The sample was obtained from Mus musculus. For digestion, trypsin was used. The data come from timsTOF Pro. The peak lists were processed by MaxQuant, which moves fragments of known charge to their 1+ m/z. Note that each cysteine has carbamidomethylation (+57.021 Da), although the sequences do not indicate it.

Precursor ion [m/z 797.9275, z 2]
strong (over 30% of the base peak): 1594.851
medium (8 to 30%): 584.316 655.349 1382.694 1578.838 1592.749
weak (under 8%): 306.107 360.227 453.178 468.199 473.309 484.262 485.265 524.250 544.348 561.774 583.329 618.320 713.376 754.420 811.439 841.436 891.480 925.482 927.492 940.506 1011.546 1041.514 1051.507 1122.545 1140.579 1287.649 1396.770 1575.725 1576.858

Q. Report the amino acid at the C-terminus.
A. Residue: arginine (R).

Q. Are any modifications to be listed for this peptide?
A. No reportable modification.

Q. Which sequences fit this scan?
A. LVFLACHVAPTNPR, probability 0.99

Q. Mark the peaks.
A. 360.23 b3, 468.20 internal-ACHV, 473.31 b4, 544.35 b5, 561.77 y10++, 584.32 y5, 618.32 y11++, 655.35 y6, 754.42 y7, 841.44 b7, 891.48 y8, 940.51 b8, 1011.55 b9, 1051.51 y9, 1122.55 y10, 1382.69 y12, 1594.85 prec